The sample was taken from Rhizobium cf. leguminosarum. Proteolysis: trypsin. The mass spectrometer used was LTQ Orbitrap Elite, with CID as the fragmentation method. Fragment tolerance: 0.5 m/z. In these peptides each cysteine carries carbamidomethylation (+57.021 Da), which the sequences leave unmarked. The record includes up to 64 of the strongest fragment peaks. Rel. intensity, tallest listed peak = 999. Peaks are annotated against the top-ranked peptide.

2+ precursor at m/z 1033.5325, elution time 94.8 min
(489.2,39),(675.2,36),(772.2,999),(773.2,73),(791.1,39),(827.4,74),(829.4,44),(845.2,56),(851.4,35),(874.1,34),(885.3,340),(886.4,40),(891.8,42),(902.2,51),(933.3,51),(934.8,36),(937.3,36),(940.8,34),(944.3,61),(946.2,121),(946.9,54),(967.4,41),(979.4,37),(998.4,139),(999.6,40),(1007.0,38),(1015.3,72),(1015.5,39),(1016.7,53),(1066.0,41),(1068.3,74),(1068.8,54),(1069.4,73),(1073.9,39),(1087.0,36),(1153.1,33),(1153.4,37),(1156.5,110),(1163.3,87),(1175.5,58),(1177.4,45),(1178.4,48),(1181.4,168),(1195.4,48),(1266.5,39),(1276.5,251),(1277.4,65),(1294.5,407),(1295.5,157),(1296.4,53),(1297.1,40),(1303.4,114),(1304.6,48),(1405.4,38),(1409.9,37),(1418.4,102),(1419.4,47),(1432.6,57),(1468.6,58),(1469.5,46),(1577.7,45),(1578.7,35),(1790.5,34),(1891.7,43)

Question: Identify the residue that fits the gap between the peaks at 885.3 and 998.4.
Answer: Observed 113.1, residue mass 113.1, matched to leucine or isoleucine (L/I).

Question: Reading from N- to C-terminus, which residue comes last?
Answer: Arginine [R].

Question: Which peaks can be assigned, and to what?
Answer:
489.2 y4
675.2 y6 +SV
772.2 y7 +P
885.3 y8 +L
998.4 y9 +L
1156.5 y11 +SA
1303.4 y12 +F
1432.6 y13 +E
933.3 y17^2
1068.3 b10
1181.4 b11 +L
1294.5 b12 +L
1577.7 b15 +PSV
1891.7 b18 +ANE
979.4 b9-H2O
1163.3 b11-H2O
1276.5 b12-H2O
773.2 y7+i
886.4 y8+i
999.6 y9+i
1295.5 b12+i
1304.6 y12+i
1578.7 b15+i

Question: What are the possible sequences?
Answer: VTFTGQEFSALLPSVANER
Conf.: confident
Also possible: none close

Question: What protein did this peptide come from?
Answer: Amino acid ABC transporter substrate-binding protein (A4U53_03850, A0A179BL29, Rhizobium leguminosarum), residues 87 to 105 (shared; other genes: 16).